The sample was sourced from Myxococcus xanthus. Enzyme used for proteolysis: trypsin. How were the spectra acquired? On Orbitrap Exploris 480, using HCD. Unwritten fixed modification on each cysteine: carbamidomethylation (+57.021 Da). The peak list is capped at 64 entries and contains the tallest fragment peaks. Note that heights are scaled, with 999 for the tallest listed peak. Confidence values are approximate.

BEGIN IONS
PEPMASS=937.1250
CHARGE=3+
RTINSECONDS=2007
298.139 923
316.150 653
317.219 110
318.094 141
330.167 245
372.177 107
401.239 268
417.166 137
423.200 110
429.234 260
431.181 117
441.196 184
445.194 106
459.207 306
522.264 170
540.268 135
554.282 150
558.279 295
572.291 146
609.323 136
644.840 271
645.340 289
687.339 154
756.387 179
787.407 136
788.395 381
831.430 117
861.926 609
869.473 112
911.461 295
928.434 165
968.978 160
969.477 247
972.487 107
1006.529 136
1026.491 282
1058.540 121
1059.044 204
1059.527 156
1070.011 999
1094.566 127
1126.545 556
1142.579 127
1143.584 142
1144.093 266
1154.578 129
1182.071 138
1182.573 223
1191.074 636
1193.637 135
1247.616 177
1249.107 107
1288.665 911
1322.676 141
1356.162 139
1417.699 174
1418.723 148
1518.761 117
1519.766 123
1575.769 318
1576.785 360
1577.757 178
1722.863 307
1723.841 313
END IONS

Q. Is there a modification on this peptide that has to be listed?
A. Modifications to report: none.

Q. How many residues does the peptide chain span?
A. Length: 25 residues.

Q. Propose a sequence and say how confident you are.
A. VSEIELSDDVFGTEPNAHLFYEVAK
Probability correct: 99%

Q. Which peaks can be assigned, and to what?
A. y3 at 317.219, y5 at 609.323, y6 at 756.387, y7 at 869.473, y8 at 1006.529, y11 at 1288.665, y11++ at 644.840, y12 at 1417.699, y13 at 1518.761, y14 at 1575.769, y14++ at 788.395, y15 at 1722.863, y15++ at 861.926, y16++ at 911.461, y17++ at 968.978, y18++ at 1026.491, y19++ at 1070.011, y20++ at 1126.545, y21++ at 1191.074, y22++ at 1247.616, b3 at 316.150, b4 at 429.234, b5 at 558.279, b21++ at 1182.573, y21-H2O++ at 1182.071, b3-H2O at 298.139, b5-H2O at 540.268, a4 at 401.239, SDD internal at 318.094, SEI internal at 330.167, EIE internal at 372.177, LSDD internal at 431.181, ELSD internal at 445.194, SEIE internal at 459.207, y11++ iso1 at 645.340, y17++ iso1 at 969.477, y13 iso1 at 1519.766, y14 iso1 at 1576.785

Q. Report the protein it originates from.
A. Large ribosomal subunit protein uL4 (rplD, Q1D774), residues 14 to 38.

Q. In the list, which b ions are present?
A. b3, b4, b5 and b21.